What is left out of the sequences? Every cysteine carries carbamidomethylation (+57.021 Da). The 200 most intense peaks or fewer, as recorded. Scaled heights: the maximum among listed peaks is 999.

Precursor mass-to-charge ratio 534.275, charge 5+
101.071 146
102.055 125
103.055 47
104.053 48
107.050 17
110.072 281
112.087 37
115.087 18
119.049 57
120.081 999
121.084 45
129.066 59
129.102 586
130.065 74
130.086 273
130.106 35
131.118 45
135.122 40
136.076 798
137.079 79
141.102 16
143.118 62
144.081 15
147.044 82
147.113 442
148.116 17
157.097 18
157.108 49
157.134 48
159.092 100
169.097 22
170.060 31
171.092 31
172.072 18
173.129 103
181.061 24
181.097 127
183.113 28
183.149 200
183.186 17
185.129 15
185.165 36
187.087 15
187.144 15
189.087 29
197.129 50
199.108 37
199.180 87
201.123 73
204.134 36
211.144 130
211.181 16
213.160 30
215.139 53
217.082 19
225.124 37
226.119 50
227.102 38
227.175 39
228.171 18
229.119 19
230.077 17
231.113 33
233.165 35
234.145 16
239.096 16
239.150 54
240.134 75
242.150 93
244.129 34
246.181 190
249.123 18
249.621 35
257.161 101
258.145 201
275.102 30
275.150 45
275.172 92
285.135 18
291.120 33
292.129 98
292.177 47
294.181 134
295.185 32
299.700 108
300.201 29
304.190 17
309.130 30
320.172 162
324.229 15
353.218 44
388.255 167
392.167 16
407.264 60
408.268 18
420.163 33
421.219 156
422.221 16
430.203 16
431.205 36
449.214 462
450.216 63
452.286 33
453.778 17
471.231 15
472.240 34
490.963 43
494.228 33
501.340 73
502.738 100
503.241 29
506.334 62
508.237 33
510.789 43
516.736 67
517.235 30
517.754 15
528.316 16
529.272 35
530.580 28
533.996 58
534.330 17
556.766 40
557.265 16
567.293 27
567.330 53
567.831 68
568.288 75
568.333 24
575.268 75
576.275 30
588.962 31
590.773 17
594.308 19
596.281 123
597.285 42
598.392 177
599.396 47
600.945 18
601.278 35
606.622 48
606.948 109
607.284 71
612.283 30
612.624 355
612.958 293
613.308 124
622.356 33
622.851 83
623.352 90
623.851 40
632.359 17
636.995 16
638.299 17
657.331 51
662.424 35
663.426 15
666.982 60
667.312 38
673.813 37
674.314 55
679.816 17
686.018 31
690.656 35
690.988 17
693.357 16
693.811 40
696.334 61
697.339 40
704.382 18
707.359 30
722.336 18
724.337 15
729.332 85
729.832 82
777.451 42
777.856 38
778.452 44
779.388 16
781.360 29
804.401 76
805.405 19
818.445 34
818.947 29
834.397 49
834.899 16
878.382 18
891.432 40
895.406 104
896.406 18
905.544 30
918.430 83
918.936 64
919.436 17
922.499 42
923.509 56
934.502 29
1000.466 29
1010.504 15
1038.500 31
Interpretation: RYEFQGNHFQVTRGDYAPILQK
Confidence: toss-up, 50%
Other candidates: RYEFQGNHFQVTRGDYAPIIQK, toss-up, 50%
Measured neutral mass: 2666.339 Da
What each peak is, assuming the first: 120.081 immonium F, 136.076 immonium Y, 129.102 y1-H2O, 449.214 b3, 147.113 y1, 612.624 b15^3+, 612.958 b15^3+ 13C, 110.072 immonium H, 130.086 y1-NH3, 258.145 y2-NH3, 183.149 internal PI-CO, 598.392 y5, 388.255 y3, 320.172 b2, 421.219 a3, 101.071 immonium Q, 211.144 internal PI, 102.055 immonium E, 596.281 b4, 299.700 y5^2+, 895.406 b7, 173.129 internal VT-CO, 257.161 y2-H2O, 242.150 internal LQ, 275.172 y2, 199.180 internal IL-CO, 918.430 b15^2+, 137.079 immonium Y 13C, 568.288 a4, 501.340 y4, 201.123 internal VT, 516.736 b8^2+, 918.936 b15^2+ 13C, 450.216 b3 13C, 666.982 b16^3+, 292.177 a2, 599.396 y5 13C, 121.084 immonium F 13C, 597.285 b4 13C, 227.175 internal IL, 667.312 b16^3+ 13C, 112.087 immonium R-NH3, 431.205 b3-H2O, 130.106 y1-H2O 13C, 690.656 b17^3+, 818.445 y14^2+, 452.286 internal PILQ, 517.235 b8^2+ 13C, 309.130 internal GNH, 300.201 y5^2+ 13C, 781.360 b6, 818.947 y14^2+ 13C, 183.113 internal VT-H2O, 169.097 internal AP, 878.382 b7-NH3, 172.072 internal GN, 896.406 b7 13C, 285.135 internal HF, 148.116 y1 13C, 919.436 b15^2+ 13C2, 690.988 b17^3+ 13C, 141.102 internal AP-CO, 430.203 internal TRGD, 422.221 a3 13C, 724.337 b5, 324.229 internal PIL

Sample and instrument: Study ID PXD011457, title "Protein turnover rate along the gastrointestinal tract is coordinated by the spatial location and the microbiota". This sample is of Mus musculus origin. The sample: fraction: SAX fraction pH 3. Digest: trypsin. Note that fragmentation was by HCD.